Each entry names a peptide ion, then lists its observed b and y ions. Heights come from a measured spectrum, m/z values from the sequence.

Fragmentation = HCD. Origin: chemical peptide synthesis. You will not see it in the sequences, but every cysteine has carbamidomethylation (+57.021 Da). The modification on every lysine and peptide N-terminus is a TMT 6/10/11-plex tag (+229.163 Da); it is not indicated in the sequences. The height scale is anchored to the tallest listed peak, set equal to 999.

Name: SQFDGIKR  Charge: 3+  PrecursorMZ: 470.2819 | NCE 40
175.119 = 420 "y1",
266.692 = 30 "y2²⁺",
317.202 = 160 "b1",
351.745 = 999 "y4²⁺",
409.258 = 20 "y5²⁺",
445.261 = 360 "b2",
482.793 = 30 "y6²⁺",
532.377 = 10 "y2",
546.822 = 40 "y7²⁺",
592.329 = 110 "b3",
702.482 = 50 "y4",
707.356 = 460 "b4",
764.378 = 210 "b5",
817.509 = 20 "y5",
877.462 = 50 "b6",
964.578 = 20 "y6"

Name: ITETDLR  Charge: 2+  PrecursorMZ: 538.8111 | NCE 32
175.119 = 210 "y1",
288.203 = 789 "y2",
343.254 = 50 "b1",
444.302 = 30 "b2",
504.278 = 30 "y4",
573.345 = 70 "b3",
633.320 = 10 "y5",
734.368 = 50 "y6",
789.419 = 999 "b5",
902.503 = 90 "b6"

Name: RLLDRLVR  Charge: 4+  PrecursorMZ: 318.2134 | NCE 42
175.119 = 999 "y1",
193.639 = 400 "b1²⁺",
194.139 = 50 "y3²⁺",
250.181 = 60 "b2²⁺",
272.190 = 280 "y4²⁺",
274.187 = 529 "y2",
295.194 = 40 "b5³⁺",
306.723 = 50 "b3²⁺",
329.703 = 100 "y5²⁺",
364.237 = 250 "b4²⁺",
386.245 = 120 "y6²⁺",
387.271 = 340 "y3",
442.787 = 100 "y7²⁺",
727.466 = 20 "b4"

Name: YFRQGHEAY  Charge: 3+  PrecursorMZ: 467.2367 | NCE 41
182.081 = 999 "y1",
253.118 = 110 "y2",
348.705 = 460 "b3²⁺",
393.234 = 450 "b1",
412.734 = 220 "b4²⁺",
441.245 = 959 "b5²⁺",
509.775 = 939 "b6²⁺",
540.302 = 260 "b2",
574.296 = 160 "b7²⁺",
696.403 = 160 "b3",
824.462 = 40 "b4",
881.483 = 440 "b5"

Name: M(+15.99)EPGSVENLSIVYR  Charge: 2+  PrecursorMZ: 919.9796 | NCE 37
175.119 = 999 "y1",
338.182 = 121 "y2",
377.206 = 172 "b1",
437.251 = 103 "y3",
506.248 = 155 "b2",
550.335 = 103 "y4",
637.367 = 121 "y5",
667.359 = 34 "y12²⁺",
747.354 = 86 "b5",
750.451 = 86 "y6",
846.423 = 69 "b6",
864.494 = 327 "y7",
975.465 = 86 "b7",
993.536 = 103 "y8",
1089.508 = 52 "b8",
1092.605 = 138 "y9",
1179.637 = 69 "y10",
1202.592 = 17 "b9",
1236.658 = 121 "y11",
1289.625 = 17 "b10",
1333.711 = 947 "y12",
1462.754 = 155 "y13"